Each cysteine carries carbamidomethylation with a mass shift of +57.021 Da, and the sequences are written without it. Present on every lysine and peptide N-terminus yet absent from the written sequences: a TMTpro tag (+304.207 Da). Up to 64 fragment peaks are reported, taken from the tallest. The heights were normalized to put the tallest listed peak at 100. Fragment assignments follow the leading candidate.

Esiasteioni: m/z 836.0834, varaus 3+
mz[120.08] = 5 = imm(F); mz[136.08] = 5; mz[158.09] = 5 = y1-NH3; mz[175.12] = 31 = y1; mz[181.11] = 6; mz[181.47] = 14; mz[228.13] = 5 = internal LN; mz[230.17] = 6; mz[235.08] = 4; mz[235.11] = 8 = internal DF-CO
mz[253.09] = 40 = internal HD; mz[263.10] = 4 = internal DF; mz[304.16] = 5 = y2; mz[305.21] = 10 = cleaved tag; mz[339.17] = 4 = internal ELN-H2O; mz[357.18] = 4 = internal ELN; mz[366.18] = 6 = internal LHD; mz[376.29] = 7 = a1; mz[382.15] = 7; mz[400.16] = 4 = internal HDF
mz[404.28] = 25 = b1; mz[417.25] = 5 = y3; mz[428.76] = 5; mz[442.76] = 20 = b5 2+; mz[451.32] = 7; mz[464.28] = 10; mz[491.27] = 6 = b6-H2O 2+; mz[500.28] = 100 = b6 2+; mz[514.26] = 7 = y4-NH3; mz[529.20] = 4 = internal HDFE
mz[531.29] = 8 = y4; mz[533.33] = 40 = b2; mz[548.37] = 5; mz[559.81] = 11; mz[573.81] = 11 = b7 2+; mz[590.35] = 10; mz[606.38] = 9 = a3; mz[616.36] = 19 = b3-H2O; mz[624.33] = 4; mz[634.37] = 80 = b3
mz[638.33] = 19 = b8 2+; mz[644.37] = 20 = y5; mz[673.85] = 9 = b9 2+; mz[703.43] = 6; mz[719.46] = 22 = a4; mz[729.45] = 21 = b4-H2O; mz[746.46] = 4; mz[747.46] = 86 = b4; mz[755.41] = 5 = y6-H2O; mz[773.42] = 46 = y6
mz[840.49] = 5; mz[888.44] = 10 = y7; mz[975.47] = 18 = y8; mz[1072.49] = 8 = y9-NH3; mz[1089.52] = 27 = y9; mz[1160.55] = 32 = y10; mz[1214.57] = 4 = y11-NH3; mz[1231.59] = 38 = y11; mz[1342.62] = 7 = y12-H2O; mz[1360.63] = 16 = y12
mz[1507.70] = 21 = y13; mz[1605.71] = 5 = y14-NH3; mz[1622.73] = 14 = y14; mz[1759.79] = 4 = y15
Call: VETLHDFEAANSDELNLQ(+0.98)R
Confidence in the match: 0.99
Mods: deamidation on Q18
Calculated mass: 2505.2308 Da
Mass error: -1.0 ppm
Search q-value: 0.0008
Observed mass: 2505.228 Da

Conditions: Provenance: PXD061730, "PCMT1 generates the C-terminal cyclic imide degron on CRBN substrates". The study covers Homo sapiens and Mus musculus. Sample details: run type: fraction series; material: hippocampus; tmt channels: wild type and Crbn knockout mice (4 each); fraction: 14. Digest: trypsin. Acquisition: HCD on Orbitrap Eclipse.